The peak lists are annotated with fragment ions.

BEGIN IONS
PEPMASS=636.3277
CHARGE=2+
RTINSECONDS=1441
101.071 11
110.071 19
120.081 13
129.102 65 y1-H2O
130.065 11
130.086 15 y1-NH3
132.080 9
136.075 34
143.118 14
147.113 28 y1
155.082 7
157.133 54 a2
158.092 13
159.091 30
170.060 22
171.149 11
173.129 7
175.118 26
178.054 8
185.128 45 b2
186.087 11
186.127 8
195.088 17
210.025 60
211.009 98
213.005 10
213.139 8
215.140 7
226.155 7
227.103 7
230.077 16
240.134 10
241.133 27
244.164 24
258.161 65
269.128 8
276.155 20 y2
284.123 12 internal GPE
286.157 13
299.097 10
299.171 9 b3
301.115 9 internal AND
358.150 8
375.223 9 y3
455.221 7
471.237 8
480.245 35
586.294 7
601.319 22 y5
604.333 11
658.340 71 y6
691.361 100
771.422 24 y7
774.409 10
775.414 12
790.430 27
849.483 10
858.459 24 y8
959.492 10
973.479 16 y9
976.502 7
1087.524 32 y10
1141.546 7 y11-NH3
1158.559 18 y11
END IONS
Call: IANDSIGPEVEK
How sure: 99%
Could also be: -
Modifications: none
Calculated monoisotopic mass: 1270.6405 Da
Precursor mass error: +0.3 ppm
Matched intensity: 35%
Backbone bonds with an ion: 10 of 11
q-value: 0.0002
Stretches of unproven order: P8-E9

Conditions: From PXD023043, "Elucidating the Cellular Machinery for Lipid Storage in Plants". Source organism: Nicotiana benthamiana. The sample: material: leaf GFP affinity capture eluate; extract: GFP-Trap pull-down, in-gel trypsin digest. The proteins were cleaved with trypsin. Analysis was carried out on Q Exactive.